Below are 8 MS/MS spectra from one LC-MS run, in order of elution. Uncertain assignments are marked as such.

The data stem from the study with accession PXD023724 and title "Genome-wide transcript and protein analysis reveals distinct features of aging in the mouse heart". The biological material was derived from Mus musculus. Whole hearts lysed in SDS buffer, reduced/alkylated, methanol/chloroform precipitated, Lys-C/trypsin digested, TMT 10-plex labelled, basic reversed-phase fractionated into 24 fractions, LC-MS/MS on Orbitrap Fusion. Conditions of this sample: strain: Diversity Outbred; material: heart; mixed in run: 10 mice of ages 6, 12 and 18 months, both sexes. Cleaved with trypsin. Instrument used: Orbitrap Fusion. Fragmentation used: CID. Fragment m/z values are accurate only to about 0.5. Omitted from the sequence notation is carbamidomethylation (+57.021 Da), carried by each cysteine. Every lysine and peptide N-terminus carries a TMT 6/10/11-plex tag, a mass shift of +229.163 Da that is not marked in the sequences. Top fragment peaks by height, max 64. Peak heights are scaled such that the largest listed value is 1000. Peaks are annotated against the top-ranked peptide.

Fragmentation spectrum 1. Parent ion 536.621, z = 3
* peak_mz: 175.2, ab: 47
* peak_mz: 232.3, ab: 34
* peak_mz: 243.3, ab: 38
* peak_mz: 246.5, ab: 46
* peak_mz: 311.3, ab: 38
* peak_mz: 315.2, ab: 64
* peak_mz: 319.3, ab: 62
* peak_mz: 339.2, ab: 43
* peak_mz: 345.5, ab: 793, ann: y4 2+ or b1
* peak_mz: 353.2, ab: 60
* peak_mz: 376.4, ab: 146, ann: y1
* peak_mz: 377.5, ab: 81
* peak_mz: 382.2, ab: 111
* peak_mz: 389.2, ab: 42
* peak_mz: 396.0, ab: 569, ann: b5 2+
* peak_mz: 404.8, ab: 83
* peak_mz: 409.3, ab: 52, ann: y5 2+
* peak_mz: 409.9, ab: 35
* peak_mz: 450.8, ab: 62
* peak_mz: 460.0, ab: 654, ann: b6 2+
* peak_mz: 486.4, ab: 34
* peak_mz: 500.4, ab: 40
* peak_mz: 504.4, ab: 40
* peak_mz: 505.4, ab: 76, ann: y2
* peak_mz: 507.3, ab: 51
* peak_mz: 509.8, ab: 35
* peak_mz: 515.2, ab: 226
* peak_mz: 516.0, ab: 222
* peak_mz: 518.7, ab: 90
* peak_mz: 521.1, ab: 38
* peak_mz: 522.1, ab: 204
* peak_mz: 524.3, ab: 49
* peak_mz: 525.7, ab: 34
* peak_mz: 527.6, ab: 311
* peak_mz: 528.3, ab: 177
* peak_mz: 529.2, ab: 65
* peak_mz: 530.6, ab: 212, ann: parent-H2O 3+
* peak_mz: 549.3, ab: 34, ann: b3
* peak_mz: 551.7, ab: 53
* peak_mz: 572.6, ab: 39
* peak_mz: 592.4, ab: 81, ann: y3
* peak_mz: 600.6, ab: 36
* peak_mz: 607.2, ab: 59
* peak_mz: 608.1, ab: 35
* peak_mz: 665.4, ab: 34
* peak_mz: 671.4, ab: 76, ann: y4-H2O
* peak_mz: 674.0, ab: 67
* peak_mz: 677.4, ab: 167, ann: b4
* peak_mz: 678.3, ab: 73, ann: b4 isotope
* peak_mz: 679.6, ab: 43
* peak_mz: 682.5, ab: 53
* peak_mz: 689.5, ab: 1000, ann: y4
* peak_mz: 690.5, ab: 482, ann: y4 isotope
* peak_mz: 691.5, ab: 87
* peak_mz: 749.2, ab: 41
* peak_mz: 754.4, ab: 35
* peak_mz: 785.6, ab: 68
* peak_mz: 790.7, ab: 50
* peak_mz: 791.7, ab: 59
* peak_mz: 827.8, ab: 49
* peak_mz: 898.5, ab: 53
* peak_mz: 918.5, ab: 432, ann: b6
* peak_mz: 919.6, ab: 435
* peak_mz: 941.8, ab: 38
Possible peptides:
1) DGM(ox)QLQPSEK picked at isotope +1 (prob. 99%)
Monoisotopic mass: 1605.8438 Da | Explained intensity: 56% | Bond coverage: 7 of 9

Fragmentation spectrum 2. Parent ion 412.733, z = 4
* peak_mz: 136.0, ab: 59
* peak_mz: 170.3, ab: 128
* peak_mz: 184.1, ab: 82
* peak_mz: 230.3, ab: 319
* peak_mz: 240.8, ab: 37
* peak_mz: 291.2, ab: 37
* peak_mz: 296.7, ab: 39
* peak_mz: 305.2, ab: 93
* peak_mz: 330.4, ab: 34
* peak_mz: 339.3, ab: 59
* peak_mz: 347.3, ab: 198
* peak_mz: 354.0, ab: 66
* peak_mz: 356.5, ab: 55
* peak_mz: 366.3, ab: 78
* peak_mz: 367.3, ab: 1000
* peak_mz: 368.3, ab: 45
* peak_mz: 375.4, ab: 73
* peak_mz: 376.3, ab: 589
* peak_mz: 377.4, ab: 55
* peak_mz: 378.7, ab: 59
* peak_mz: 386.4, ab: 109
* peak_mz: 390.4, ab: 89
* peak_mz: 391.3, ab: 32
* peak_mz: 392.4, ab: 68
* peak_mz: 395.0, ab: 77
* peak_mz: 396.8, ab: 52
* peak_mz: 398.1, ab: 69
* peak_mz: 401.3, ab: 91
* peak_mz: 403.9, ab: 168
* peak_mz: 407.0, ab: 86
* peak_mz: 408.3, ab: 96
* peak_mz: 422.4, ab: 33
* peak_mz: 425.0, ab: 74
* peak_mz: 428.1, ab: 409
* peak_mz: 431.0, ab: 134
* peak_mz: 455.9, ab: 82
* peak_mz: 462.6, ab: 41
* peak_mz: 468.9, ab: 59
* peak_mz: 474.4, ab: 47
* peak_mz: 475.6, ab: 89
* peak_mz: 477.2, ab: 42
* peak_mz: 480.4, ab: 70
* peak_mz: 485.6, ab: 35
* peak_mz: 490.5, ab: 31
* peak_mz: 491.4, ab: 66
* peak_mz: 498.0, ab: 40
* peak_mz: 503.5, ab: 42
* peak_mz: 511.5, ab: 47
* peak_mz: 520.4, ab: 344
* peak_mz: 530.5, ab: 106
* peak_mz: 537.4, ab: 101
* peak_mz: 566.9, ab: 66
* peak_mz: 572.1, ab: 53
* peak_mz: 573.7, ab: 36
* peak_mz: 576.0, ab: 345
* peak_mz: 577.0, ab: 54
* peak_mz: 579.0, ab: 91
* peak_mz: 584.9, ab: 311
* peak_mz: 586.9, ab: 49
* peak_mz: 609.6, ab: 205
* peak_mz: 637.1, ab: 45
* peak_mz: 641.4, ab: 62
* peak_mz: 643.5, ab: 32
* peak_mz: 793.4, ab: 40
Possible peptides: unassigned

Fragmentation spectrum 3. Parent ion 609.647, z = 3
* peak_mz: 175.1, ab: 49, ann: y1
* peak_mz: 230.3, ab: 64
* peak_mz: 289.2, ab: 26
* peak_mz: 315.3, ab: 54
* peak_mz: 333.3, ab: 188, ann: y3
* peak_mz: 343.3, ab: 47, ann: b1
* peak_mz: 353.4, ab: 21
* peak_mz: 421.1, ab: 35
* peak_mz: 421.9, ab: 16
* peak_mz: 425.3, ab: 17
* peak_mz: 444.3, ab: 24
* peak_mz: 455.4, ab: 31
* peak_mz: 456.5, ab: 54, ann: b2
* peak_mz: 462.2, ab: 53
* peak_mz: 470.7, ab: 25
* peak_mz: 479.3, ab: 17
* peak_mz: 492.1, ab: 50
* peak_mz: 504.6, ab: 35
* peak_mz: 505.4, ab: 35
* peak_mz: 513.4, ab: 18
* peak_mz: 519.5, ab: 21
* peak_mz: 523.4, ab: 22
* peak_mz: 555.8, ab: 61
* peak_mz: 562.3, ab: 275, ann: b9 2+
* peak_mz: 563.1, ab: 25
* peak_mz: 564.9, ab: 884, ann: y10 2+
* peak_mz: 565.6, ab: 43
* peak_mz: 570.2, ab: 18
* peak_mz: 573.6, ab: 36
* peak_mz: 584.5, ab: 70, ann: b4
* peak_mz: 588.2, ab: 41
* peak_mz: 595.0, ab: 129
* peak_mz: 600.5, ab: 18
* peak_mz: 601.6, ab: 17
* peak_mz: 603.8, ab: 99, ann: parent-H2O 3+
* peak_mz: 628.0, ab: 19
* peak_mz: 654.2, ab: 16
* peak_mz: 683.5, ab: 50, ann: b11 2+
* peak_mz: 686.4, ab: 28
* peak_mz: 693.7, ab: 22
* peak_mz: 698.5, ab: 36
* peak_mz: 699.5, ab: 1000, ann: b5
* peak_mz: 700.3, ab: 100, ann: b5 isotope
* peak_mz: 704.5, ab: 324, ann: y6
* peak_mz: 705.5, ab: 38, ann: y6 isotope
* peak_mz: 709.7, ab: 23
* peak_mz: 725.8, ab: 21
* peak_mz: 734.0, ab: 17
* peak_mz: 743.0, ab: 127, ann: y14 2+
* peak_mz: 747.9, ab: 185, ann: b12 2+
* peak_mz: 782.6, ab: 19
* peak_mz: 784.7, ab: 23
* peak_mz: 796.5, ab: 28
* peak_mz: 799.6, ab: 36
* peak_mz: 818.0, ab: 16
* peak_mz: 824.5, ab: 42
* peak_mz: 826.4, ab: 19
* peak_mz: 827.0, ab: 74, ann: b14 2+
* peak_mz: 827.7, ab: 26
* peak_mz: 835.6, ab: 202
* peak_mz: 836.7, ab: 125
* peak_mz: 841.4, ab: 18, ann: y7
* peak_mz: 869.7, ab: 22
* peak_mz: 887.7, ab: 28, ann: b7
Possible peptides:
1) ILGADTSVDLEETGR + a sodium ion in place of a proton (+21.982 Da) (site open) (prob. 90%)

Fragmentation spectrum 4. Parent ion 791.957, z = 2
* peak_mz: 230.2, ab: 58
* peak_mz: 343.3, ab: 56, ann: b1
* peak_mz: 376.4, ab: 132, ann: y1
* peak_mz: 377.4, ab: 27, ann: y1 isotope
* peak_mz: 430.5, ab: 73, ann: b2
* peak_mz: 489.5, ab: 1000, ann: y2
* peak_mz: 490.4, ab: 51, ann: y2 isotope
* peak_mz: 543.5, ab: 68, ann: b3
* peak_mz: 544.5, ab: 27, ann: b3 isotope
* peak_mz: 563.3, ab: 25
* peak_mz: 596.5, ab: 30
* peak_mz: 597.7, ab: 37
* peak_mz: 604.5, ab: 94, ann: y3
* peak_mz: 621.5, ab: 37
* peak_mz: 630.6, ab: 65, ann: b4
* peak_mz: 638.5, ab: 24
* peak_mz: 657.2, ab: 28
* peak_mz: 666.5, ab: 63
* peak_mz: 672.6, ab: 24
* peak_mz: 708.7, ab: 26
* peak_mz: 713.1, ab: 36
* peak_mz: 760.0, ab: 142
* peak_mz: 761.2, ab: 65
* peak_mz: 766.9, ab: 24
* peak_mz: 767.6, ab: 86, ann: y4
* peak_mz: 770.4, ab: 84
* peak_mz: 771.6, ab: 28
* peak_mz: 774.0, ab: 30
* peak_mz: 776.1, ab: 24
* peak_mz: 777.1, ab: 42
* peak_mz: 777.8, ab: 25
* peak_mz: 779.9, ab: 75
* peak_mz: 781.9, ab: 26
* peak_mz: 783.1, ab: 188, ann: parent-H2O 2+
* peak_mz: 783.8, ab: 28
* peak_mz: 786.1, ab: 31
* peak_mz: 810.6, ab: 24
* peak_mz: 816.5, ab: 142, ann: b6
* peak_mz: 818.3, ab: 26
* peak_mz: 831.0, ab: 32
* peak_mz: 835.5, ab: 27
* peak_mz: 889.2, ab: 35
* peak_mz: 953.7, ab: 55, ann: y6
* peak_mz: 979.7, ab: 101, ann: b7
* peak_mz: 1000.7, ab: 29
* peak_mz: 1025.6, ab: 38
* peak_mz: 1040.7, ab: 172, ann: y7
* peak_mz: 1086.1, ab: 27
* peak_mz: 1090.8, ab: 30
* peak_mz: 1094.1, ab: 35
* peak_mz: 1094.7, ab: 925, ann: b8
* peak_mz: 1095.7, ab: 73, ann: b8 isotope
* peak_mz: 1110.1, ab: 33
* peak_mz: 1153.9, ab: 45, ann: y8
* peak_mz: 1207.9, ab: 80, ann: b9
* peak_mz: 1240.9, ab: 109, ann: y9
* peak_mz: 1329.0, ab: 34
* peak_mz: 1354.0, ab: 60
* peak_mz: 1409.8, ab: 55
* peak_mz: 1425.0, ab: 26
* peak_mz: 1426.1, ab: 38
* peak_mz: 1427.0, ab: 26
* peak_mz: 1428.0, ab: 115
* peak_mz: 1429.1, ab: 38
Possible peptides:
1) LSISGEYN(deam)LK (prob. 99%)
Monoisotopic mass: 1581.9020 Da | Explained intensity: 67% | Bond coverage: 8 of 9

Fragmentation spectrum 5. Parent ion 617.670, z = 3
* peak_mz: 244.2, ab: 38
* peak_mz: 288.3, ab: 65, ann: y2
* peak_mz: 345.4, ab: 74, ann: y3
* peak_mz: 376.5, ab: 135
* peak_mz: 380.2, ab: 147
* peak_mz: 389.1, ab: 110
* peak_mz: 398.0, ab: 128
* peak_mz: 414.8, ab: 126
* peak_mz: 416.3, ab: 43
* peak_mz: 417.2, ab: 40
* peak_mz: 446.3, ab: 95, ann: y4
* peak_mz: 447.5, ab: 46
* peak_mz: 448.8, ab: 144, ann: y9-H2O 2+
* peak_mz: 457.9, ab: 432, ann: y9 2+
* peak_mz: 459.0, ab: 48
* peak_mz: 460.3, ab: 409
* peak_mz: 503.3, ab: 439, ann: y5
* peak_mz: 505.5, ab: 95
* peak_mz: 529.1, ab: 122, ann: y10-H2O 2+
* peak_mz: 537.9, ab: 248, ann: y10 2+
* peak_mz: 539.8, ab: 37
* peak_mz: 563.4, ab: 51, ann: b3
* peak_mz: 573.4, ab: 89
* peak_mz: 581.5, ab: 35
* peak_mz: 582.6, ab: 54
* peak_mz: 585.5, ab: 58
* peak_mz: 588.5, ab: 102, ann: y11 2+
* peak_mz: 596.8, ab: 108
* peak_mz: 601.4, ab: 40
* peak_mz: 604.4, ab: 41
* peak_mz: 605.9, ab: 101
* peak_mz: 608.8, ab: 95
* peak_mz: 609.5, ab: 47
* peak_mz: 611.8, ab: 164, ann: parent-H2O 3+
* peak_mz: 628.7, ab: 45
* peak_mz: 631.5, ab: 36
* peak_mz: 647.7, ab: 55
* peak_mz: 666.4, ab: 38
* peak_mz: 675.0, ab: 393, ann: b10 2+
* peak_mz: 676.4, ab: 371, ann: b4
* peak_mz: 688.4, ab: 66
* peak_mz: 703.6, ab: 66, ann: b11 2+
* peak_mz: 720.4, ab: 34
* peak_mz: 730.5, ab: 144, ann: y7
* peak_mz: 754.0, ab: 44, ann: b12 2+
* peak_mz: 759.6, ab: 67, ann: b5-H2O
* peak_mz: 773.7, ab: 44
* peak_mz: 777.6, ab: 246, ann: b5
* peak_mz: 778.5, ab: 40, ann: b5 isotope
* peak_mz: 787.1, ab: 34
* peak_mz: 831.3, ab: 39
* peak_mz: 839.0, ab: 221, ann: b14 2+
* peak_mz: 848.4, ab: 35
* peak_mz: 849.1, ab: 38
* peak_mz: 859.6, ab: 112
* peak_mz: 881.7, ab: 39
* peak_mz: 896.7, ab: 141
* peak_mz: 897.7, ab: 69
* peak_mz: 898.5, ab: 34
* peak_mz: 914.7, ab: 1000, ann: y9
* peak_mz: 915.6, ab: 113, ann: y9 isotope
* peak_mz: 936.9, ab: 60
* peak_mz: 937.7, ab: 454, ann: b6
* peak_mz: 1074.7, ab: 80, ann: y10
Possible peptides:
1) GYILTCPSNLGTGLR (prob. 99%)
Monoisotopic mass: 1849.9923 Da | Explained intensity: 63% | Bond coverage: 10 of 14

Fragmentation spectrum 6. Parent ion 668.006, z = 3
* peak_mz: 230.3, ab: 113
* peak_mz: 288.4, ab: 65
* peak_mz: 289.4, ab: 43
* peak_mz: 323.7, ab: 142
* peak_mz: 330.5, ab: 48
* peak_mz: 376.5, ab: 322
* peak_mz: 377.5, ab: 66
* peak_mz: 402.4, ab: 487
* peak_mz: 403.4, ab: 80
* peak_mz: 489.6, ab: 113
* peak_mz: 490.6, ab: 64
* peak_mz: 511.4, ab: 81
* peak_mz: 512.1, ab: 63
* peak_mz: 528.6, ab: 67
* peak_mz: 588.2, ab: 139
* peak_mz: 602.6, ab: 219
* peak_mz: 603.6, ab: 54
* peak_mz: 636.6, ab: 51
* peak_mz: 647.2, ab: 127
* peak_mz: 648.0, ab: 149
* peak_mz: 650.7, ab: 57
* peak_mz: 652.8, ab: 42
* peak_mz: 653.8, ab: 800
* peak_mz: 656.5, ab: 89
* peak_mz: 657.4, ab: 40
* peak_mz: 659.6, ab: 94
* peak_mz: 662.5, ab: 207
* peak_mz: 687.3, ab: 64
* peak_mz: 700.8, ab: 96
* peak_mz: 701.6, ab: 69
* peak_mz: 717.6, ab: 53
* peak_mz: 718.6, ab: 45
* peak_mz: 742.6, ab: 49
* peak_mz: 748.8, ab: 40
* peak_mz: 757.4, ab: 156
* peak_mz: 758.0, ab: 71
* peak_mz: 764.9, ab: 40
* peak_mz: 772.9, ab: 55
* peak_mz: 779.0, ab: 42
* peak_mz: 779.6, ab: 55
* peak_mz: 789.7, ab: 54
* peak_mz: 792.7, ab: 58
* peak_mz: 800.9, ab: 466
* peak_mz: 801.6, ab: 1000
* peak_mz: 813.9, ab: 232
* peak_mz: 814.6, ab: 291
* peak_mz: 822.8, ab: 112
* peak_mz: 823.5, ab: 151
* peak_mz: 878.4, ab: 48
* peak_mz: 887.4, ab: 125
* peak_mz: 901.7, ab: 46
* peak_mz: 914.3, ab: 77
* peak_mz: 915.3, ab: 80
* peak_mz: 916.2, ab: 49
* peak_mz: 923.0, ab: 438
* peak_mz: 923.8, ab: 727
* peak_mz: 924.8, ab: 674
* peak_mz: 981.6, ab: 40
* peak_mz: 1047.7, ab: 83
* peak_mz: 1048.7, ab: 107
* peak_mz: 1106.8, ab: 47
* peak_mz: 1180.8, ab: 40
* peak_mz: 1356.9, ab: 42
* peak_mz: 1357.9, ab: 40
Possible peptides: not identified

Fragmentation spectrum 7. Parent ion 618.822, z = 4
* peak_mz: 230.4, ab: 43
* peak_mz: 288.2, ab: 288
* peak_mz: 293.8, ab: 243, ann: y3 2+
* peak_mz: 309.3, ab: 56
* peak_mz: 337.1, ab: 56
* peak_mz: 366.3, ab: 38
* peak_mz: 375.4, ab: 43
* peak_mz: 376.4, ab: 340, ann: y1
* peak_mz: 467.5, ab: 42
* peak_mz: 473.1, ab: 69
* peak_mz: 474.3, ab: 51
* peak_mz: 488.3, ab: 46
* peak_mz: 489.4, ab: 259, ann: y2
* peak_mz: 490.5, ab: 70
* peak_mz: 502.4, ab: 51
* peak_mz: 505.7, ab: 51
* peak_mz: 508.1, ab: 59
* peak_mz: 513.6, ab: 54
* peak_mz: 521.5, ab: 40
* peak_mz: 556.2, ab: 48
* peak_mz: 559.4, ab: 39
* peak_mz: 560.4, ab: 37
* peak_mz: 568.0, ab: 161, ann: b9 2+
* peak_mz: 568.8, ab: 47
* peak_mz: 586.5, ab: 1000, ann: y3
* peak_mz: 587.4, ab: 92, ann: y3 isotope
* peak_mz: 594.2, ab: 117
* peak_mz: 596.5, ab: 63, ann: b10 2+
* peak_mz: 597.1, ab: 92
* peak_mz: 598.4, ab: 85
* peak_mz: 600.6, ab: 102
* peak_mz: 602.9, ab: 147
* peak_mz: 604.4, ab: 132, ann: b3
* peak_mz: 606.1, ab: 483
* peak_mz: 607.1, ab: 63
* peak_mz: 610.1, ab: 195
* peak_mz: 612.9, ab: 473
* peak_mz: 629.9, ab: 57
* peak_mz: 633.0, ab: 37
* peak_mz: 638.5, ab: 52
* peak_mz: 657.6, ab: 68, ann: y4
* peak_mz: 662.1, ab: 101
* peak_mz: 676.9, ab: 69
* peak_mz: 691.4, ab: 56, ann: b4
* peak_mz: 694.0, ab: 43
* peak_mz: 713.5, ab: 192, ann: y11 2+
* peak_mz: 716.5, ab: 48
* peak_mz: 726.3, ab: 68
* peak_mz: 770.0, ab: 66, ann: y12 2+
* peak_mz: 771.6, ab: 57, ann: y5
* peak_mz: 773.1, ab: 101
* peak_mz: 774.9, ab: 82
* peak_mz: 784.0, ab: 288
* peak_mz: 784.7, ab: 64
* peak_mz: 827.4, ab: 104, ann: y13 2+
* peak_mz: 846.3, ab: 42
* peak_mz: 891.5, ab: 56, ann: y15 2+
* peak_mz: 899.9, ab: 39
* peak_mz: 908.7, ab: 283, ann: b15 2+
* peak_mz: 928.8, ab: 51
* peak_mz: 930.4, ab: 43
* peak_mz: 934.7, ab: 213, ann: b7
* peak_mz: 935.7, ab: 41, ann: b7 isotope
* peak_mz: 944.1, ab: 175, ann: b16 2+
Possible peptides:
1) IFNSGADLSGITEENAPLK plus a calcium ion in place of two protons (+37.947 Da), site not determined (prob. 90%)

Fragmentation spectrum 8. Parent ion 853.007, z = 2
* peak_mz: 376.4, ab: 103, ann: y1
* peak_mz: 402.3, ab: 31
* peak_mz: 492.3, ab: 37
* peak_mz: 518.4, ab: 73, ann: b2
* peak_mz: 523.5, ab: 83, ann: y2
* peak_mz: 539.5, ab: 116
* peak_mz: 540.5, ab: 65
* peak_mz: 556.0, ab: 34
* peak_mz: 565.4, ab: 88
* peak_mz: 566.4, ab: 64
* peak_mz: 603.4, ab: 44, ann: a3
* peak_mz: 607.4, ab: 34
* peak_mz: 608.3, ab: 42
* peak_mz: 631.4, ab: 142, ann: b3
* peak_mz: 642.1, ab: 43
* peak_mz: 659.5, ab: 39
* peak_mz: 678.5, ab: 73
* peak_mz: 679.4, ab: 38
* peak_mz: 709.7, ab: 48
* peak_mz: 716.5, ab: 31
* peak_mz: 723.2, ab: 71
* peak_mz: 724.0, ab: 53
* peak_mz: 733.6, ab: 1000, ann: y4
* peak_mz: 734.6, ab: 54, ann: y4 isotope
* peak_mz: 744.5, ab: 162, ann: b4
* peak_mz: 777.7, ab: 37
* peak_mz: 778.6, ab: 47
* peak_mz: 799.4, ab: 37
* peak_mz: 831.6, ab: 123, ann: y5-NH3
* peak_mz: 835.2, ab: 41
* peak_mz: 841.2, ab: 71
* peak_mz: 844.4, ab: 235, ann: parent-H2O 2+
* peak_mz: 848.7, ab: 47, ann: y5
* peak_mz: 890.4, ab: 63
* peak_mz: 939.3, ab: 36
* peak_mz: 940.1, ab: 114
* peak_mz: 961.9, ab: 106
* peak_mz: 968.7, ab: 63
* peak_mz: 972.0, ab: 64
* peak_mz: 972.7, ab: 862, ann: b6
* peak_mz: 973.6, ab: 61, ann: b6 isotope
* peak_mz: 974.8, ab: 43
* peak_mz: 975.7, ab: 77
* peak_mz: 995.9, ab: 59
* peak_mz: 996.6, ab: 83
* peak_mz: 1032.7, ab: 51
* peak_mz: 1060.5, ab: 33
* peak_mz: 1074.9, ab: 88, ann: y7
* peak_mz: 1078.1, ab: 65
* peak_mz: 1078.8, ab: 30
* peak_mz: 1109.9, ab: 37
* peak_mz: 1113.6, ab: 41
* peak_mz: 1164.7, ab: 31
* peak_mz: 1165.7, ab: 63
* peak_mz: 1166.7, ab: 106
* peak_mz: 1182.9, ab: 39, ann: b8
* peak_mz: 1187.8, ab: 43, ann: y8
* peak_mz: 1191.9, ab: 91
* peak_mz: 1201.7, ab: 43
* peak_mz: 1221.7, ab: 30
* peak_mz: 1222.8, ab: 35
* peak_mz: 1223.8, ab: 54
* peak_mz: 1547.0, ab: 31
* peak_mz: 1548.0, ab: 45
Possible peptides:
1) CQLILDPIFK (prob. 99%)
Monoisotopic mass: 1704.0050 Da | Explained intensity: 55% | Bond coverage: 7 of 9